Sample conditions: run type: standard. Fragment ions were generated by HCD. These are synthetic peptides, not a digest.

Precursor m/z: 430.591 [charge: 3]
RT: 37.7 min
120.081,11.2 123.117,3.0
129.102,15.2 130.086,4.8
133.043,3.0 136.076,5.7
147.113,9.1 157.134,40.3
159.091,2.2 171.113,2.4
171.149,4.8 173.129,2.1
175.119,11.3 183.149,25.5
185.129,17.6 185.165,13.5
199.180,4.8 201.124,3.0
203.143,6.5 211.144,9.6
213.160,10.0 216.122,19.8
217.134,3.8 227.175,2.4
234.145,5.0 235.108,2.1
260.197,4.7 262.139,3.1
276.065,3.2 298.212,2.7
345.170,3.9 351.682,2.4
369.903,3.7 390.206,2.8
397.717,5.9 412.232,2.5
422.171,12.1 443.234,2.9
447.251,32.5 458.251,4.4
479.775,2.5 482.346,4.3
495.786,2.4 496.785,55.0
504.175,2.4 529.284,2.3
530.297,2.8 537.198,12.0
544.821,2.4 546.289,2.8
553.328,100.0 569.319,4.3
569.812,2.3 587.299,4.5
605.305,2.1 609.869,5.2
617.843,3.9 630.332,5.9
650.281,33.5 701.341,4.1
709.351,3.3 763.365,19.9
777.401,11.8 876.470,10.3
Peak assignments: y1 175.119; y3 390.206; y6++ 397.717; y7++ 447.251; y8++ 496.785; y9++ 553.328; y10++ 609.869; b2 185.129; b3 298.212; y4-NH3 529.284; y5-NH3 630.332; y6-NH3 777.401; y7-NH3 876.470; a2 157.134; internal LV-CO 185.165; internal LL-CO 199.180; internal LV 213.160; internal LL 227.175; imm. F 120.081
Top hit: ALLVVFTRSQR
Reliability: 90%
Mods: none | Monoisotopic mass: 1288.7616 Da | Share of listed intensity explained: 55% | Backbone bonds with an ion: 7 of 10 | Residues whose order the peaks leave open: F6-R8, S9-Q10